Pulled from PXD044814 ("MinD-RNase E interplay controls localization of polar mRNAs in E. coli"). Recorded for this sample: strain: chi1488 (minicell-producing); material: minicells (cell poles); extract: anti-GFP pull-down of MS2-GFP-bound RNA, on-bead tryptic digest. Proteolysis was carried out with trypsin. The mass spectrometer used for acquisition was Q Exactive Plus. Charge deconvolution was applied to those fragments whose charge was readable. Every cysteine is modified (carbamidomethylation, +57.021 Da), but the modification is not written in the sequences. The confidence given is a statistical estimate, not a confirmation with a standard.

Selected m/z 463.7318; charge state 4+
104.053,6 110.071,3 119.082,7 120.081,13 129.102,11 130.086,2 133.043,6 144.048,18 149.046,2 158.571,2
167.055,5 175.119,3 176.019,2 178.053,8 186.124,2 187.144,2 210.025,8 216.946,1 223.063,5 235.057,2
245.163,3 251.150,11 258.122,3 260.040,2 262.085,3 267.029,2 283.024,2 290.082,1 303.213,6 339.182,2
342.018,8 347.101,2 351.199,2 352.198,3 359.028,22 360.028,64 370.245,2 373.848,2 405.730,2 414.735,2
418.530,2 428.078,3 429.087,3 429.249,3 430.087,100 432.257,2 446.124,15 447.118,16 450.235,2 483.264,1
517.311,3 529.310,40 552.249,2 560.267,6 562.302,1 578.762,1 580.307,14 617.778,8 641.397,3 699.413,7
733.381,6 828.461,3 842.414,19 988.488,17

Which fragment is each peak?
| m/z | ion |
|---|---|
| 175.119 | y1 |
| 303.213 | y2 |
| 432.257 | y3 |
| 529.310 | y4 |
| 699.413 | y6 |
| 828.461 | y7 |
| 414.735 | y7++ |
| 988.488 | y8 |
| 560.267 | y9++ |
| 373.848 | y9+++ |
| 617.778 | y10++ |
| 370.245 | b4 |
| 517.311 | b5 |
| 733.381 | b7 |
| 405.730 | y7-H2O++ |
| 120.081 | b3-H2O++ |
| 347.101 | CEG internal |
| 104.053 | imm. M |
| 133.043 | imm. C(cam) |

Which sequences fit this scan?
AGKLFTDMCEGLPEKR (confidence 0.99)

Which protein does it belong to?
Galactoside O-acetyltransferase (lacA, P07464), residues 11 to 26.

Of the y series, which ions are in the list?
y1, y2, y3, y4, y6, y7, y8, y9 and y10.

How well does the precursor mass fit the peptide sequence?
-2.0 ppm, based on a calculated m/z of 463.7327.

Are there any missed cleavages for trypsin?
The missed-cleavage count is 2, with no cut after K3 and K15.